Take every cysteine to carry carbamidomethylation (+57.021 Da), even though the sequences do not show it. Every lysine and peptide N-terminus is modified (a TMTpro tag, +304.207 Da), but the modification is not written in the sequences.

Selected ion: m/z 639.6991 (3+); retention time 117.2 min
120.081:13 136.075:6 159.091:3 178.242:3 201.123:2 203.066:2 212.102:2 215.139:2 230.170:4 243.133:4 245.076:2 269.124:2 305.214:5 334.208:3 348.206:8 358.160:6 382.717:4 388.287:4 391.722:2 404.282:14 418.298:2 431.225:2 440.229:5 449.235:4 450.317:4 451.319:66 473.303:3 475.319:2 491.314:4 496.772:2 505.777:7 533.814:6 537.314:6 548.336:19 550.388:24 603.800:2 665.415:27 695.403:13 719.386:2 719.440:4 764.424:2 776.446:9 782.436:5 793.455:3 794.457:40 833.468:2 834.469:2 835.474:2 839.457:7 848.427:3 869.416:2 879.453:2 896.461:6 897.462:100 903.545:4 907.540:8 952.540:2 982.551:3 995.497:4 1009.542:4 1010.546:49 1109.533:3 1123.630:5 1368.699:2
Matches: {"VSGFSDLIEDVK": "almost certain"}
Chemical formula: C74[13C]14H143N15[15N]4O27
Calculated mass: 1916.0752 Da
Intensity explained: 76%
Backbone bonds with an ion: 11 of 11
From protein: N-chimaerin (CHN1, P15882)
Residues: 305-316
Organism: Homo sapiens
Stretches of unproven order: none
Annotation: [(120.081, "imm F"), (203.066, "SD internal"), (215.139, "IE-CO internal"), (243.133, "IE internal"), (245.076, "ED internal"), (305.214, "whole tag"), (358.160, "IED internal"), (404.282, "b1"), (451.319, "y1"), (473.303, "b2-H2O"), (491.314, "b2"), (548.336, "b3"), (550.388, "y2"), (665.415, "y3"), (695.403, "b4"), (764.424, "b5-H2O"), (776.446, "y4-H2O"), (782.436, "b5"), (794.457, "y4"), (879.453, "b6-H2O"), (897.462, "b6"), (907.540, "y5"), (982.551, "a7"), (1010.546, "b7"), (1123.630, "b8")]

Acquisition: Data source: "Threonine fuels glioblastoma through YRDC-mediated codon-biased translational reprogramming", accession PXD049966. Biological source: Homo sapiens. The study asks how threonine and the tRNA t6A-modifying enzyme YRDC support elevated translation in glioblastoma stem cells. Proteomes of patient-derived glioblastoma stem cells grown in control or threonine-altered medium were compared using multiplexed TMTpro labelling. Cell pellets lysed in NP-40 buffer with protease and phosphatase inhibitors; 50 µg protein trypsin-digested, TMTpro labelled, fractionated, and analysed on an Orbitrap Fusion Lumos with MS2 acquisition. The sample: strain: GSC456; material: glioblastoma stem cells; health: glioblastoma; fraction: 04. Peptides were generated by digestion with trypsin. The fragmentation method was HCD, and the measurements were made on Orbitrap Fusion Lumos.